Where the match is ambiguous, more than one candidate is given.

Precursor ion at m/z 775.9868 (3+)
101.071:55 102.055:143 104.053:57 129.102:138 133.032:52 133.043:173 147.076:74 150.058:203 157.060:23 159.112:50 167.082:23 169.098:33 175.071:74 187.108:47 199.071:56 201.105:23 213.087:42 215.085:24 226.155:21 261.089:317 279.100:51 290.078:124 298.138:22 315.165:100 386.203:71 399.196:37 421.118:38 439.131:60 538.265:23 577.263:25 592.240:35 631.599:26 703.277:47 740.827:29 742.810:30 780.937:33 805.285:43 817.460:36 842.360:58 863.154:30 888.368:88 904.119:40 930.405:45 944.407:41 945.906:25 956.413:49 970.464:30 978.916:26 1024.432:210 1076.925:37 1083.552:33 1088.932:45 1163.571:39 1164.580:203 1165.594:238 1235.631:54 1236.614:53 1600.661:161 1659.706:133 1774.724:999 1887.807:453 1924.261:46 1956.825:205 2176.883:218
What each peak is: 150.058 = y1 +M; 279.100 = y2 +E; 439.131 = y3 +C(+57.02); 175.071 = b2 +SS; 805.285 = b8; 1659.706 = b16; 1774.724 = b17 +D; 1887.807 = b18 +L; 944.407 = b18^2; 1024.432 = b19^2 +C(+57.02); 2176.883 = b20 +E; 1088.932 = b20^2; 261.089 = y2-18; 421.118 = y3-18; 945.906 = y16-18^2; 157.060 = b2-18; 147.076 = a2; 226.155 = int KP; 290.078 = int C(+57.02)E; 102.055 = imm E; 104.053 = imm M; 133.043 = imm C(cam)
Best hit: SSGGEEEEKPRGEASEDLC(+57.02)EM
Match confidence: good, 90%
Modifications: carbamidomethylation on C19
Chemical formula: C90H144N26O42S2
Calculated mass: 2324.9373 Da
Precursor error: +0.6 ppm
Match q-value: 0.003
From protein: Cell cycle and apoptosis regulator protein 2 (CCAR2, Q8N163)
Organism: Homo sapiens
Order not fixed by the main ion series: G3-E8, K9-E16

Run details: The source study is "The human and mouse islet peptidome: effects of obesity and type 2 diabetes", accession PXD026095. Species in the dataset: Homo sapiens and Mus musculus. The experiment did not involve protease digestion of the sample. MS/MS acquired on Q Exactive.